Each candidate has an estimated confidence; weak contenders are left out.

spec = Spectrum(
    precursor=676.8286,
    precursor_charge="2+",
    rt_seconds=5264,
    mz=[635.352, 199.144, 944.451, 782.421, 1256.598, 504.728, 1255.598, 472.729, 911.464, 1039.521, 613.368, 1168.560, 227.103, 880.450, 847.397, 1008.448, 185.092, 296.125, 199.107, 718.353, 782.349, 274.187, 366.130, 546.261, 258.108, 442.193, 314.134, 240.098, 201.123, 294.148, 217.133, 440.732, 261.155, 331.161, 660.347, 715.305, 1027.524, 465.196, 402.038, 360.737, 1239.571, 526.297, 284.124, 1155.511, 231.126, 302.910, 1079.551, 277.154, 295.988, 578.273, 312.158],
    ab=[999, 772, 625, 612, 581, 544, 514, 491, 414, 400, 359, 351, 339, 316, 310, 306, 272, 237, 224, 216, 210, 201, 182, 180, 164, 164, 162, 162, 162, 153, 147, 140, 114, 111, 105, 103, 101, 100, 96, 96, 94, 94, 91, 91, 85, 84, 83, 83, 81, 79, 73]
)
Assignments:
185.092 → b2
274.187 → y2
296.125 → b3-H2O
314.134 → b3
442.193 → b4
635.352 → y5
782.421 → y6
911.464 → y7
1039.521 → y8
1168.560 → y9
1255.598 → y10
1256.598 → y10 iso1
Proposed peptide: PSEQEFPYTVR (99%)
Theoretical neutral mass: 1351.6408 Da | Error: +1.3 ppm | Matched intensity: 39% | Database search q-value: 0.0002 | From protein: Polyribonucleotide nucleotidyltransferase (pnp, Q8KBY3) | Protein positions: 433-443 | Precursor neutral mass: 1351.643 Da | Termini: one end was not made by the enzyme | Stretches of unproven order: P7-T9, V10-R11

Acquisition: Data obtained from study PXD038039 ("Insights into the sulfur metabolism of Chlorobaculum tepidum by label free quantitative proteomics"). The sample was taken from Chlorobaculum tepidum TLS. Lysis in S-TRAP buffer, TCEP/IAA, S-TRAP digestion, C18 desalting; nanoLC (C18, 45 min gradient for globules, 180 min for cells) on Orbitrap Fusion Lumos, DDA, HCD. Recorded for this sample: material: whole cell lysate; time: 40 hours post incubation. Proteolysis was carried out with trypsin. Precursor fragmentation: HCD.